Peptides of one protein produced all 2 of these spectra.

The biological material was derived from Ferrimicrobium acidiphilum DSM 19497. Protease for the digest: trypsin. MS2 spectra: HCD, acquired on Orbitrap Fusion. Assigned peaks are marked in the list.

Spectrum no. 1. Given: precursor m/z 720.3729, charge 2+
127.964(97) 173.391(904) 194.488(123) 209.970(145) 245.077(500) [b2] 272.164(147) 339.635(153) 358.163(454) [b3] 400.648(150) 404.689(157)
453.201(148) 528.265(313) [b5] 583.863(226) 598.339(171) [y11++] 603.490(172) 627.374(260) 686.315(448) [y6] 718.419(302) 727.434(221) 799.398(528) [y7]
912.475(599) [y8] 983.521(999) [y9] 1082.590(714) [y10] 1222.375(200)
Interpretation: DEIVALISEEHGK
Conf.: firm, 99%
Other candidates: -

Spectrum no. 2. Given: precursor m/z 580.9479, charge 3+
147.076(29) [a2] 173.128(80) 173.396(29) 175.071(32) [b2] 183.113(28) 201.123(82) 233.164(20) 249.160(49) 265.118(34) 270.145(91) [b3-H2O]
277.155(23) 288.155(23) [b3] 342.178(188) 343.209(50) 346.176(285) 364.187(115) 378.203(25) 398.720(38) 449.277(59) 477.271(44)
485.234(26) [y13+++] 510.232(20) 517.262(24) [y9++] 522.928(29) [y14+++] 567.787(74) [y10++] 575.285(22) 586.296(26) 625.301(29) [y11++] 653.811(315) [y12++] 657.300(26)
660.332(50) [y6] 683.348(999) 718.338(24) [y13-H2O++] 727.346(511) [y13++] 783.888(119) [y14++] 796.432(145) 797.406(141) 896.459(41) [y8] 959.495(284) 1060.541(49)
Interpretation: SSLFGDTHVHGEEGIR
Conf.: firm, 99%
Other candidates: -
Likely co-fragmented peptide: VTYLPQDAPR (2+, m/z 580.31): b2 201.123, y3 343.209, b3 364.187, b4 477.271, y5 586.296, y6 683.348, y7 796.432, y8 959.495, y9 1060.541

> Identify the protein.
methylmalonate-semialdehyde dehydrogenase (CoA acylating) (bauC, A0A0D8FXH6).

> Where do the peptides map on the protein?
DEIVALISEEHGK (82-94), SSLFGDTHVHGEEGIR (454-469).

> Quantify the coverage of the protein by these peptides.
The covered part amounts to 29 of 497 residues (6%).